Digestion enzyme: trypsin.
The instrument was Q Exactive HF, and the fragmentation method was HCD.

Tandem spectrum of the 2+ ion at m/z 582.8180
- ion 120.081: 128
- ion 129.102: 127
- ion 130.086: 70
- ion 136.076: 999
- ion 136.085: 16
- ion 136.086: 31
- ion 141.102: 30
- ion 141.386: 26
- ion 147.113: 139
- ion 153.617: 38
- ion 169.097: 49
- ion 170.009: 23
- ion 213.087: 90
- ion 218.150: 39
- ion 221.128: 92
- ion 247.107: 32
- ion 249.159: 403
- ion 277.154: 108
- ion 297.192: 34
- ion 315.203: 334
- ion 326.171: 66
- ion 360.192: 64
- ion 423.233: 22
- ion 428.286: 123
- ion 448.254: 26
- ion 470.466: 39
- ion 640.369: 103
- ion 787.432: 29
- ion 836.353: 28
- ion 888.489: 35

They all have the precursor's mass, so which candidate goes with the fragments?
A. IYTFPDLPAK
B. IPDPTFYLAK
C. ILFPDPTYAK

Choice A (IYTFPDLPAK). Matching b and y ions: 8 for A, 3 for B and 2 for C.

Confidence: firm, 99%
Fragment ions:
y1 147.113
y2 218.150
y3 315.203
y4 428.286
y6 640.369
y7 787.432
y8 888.489
b2 277.154
y1-H2O 129.102
y1-NH3 130.086
y3-H2O 297.192
b3-H2O 360.192
a2 249.159
internal PA-CO 141.102
internal PA 169.097
internal PD 213.087
internal PDL 326.171
imm F 120.081
imm Y 136.076